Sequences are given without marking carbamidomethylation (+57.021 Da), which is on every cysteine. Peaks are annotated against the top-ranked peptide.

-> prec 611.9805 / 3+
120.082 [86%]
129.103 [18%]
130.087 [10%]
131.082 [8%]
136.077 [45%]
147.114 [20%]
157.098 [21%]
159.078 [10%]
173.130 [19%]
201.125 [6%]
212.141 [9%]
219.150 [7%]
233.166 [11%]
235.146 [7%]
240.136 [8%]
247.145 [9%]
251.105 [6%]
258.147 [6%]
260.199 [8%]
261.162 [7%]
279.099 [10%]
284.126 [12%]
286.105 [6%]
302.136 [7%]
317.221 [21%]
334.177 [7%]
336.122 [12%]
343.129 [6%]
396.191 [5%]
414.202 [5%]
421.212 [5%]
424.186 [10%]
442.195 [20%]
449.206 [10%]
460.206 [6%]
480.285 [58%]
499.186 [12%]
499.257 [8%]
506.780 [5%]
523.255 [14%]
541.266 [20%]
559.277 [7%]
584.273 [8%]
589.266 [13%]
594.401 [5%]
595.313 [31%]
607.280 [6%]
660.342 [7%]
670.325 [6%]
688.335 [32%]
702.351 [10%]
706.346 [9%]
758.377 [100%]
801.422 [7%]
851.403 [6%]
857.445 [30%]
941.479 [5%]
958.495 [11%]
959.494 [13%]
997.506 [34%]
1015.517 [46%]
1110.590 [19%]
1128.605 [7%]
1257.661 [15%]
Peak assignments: 120.082 Imm-F | 129.103 a2 | 130.087 y1-NH3 | 131.082 internal GT-CO | 136.077 Imm-Y | 147.114 y1 | 157.098 b2 | 159.078 internal GT | 173.130 internal TV-CO | 201.125 internal TV | 219.150 internal VF-CO | 233.166 internal FL-CO | 240.136 b3-H2O | 247.145 internal VF | 251.105 internal YD-CO | 258.147 b3 | 260.199 y2 | 261.162 internal FL | 279.099 internal YD | 284.126 internal N(deam)SV-H2O | 302.136 internal N(deam)SV | 317.221 y3 | 334.177 internal SVF | 336.122 internal DYG | 421.212 internal GTVY | 442.195 b5-H2O | 449.206 internal N(deam)SVF | 460.206 b5 | 480.285 y4 | 499.186 internal YDYG | 499.257 y9-H2O++ | 541.266 b6-H2O | 559.277 b6 | 595.313 y5 | 688.335 b7-H2O | 706.346 b7 | 758.377 y6 | 801.422 b8-H2O | 857.445 y7 | 958.495 y8 | 959.494 b10-H2O | 997.506 y9-H2O | 1015.517 y9 | 1110.590 y10-H2O | 1128.605 y10 | 1257.661 y11-H2O
Best match: VGTN(deam)SVFLGTVYDYGIK [95%]
Formula: C85H128N18O27 | Mass error: +0.0 ppm | Share of listed intensity explained: 87% | Bond coverage: 14 of 16 | Precursor neutral mass: 1832.920 Da

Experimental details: Digestion protease: trypsin. Mass spectrometer: Orbitrap Exploris 480. Fragmentation method: HCD.